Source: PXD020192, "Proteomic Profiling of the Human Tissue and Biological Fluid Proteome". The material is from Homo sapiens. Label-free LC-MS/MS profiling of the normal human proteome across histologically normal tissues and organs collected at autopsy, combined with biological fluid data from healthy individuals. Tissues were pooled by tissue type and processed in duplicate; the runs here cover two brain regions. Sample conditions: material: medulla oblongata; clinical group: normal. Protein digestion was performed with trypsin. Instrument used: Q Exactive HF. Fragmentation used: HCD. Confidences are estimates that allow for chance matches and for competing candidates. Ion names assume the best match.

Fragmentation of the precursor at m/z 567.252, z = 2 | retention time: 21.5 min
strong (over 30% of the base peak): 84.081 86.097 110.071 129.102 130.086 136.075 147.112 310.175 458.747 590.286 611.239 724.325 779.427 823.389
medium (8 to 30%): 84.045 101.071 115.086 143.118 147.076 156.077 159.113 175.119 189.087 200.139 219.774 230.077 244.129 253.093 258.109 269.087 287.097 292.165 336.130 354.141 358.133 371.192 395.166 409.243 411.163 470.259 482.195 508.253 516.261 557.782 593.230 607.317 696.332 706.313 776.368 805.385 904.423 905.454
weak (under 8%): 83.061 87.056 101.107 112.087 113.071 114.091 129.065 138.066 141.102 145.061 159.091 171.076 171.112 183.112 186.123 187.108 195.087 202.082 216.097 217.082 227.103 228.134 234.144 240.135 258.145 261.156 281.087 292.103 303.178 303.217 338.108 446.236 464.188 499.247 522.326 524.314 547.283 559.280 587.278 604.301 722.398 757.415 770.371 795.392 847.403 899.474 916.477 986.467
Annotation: 84.045 immonium E-H2O | 101.071 immonium Q | 112.087 immonium R-NH3 | 145.061 a1 | 159.091 immonium W | 175.119 y1 | 202.082 a2 | 230.077 b2 | 269.087 b3-H2O | 287.097 b3 | 303.178 y2 | 358.133 b4 | 590.286 y5 | 776.368 y6 | 847.403 y7 | 904.423 y8
Best hit: [Carbamidomethyl]-DGGAWGTEQR, outside chance, 25% / D[Carbamidomethyl]GGAWGTEQR, outside chance, 10%
Measured neutral mass: 1132.489 Da